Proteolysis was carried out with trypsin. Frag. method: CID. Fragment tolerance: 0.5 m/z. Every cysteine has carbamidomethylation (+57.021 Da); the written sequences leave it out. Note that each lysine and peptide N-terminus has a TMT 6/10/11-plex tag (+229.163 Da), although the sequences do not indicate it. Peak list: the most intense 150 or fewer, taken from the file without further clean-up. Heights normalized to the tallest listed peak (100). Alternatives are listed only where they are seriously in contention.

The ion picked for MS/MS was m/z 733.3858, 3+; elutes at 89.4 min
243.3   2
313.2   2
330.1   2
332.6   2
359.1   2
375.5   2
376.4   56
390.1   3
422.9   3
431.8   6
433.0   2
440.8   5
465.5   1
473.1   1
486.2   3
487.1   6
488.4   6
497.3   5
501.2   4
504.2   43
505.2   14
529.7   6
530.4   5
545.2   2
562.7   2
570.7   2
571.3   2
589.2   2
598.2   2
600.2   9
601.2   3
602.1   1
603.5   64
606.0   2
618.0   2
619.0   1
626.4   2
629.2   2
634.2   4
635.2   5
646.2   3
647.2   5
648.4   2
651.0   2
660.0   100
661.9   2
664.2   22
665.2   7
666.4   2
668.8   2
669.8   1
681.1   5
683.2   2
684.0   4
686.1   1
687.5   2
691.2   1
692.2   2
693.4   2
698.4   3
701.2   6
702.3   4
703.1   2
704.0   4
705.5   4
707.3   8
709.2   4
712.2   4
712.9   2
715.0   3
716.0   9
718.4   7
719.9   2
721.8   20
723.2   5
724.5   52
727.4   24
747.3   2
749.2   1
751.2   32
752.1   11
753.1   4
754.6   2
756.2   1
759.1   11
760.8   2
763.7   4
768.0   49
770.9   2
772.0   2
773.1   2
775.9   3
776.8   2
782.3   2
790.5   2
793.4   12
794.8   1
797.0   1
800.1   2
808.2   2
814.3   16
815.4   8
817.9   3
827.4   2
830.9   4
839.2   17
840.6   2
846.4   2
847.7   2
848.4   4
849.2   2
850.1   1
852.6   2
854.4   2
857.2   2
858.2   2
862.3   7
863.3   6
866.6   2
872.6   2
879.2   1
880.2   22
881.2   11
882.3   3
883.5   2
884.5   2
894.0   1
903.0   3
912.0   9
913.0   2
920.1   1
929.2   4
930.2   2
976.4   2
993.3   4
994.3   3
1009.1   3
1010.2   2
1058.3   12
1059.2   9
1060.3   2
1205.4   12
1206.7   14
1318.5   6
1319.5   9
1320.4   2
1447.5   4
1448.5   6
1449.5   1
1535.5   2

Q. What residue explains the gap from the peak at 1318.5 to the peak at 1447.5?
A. The difference is 129.0, which corresponds to glutamate (E), residue mass 129.0.

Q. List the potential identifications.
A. DGVVTIDEFIESCQK
Conf.: 0.99

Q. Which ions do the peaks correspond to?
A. 504.2 y2, 664.2 y3, 751.2 y4, 376.4 y4++, 880.2 y5, 993.3 y6, 570.7 y7++, 635.2 y8++, 501.2 b3, 600.2 b4, 701.2 b5, 814.3 b6, 1058.3 b8, 529.7 b8++, 1205.4 b9, 603.5 b9++, 1318.5 b10, 660.0 b10++, 1447.5 b11, 724.5 b11++, 768.0 b12++, 912.0 b14++, 487.1 y2-NH3, 646.2 y3-H2O, 647.2 y3-NH3, 862.3 y5-H2O, 839.2 b13-H2O++ or b13-NH3++, 727.4 p-H2O+++, 505.2 y2 isotope, 601.2 b4 isotope, 665.2 y3 isotope, 752.1 y4 isotope, 815.4 b6 isotope, 881.2 y5 isotope, 994.3 y6 isotope, 1059.2 b8 isotope

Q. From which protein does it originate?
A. Kv channel-interacting protein 4 (Kcnip4, Q6PHZ8), residues 221 to 235.

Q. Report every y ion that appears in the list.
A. y2, y3, y4, y5, y6, y7 and y8.

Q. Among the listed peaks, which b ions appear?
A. b3, b4, b5, b6, b8, b9, b10, b11, b12 and b14.